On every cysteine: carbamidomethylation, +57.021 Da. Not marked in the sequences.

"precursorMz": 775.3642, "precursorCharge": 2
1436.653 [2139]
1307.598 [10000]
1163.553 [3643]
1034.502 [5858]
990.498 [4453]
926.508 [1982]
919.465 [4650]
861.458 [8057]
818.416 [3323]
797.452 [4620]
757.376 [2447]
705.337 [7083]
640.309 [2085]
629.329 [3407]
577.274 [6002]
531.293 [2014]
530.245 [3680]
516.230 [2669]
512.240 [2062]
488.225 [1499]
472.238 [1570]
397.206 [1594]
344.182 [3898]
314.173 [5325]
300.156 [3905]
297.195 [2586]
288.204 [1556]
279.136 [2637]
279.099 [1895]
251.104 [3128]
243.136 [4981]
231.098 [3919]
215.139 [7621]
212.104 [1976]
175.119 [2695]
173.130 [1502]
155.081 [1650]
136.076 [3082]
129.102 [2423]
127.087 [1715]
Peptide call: LEGSEDTLQCEIR, confident
Mods: only the fixed ones
Elemental formula: C62H104N18O26S
Monoisotopic mass: 1548.7090 Da
Precursor mass error: +3.1 ppm
Explained intensity: 47%
Bonds covered: 11 of 12
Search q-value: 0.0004
Source protein: Uncharacterized protein LOC559844 (dhrs13b.2, A4JYP0)
Taxon: Danio rerio
Measured neutral mass: 1548.714 Da
Termini: one end was not made by the enzyme
Residues whose order the peaks leave open: C10-E11
Fragment ions: y1 = 175.12 | a2 = 215.14 | b2 = 243.14 | y2 = 288.20 | b3 = 300.16 | b5 = 516.23 | y4 = 577.27 | y5 = 705.34 | y6 = 818.42 | y7 = 919.47 | y8 = 1034.50 | y9 = 1163.55 | y11 = 1307.60 | y12 = 1436.65

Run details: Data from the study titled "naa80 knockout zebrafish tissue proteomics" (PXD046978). The sample is from Danio rerio. Protein cleavage by trypsin. Instrument: Orbitrap Exploris 480 (fragmentation by HCD).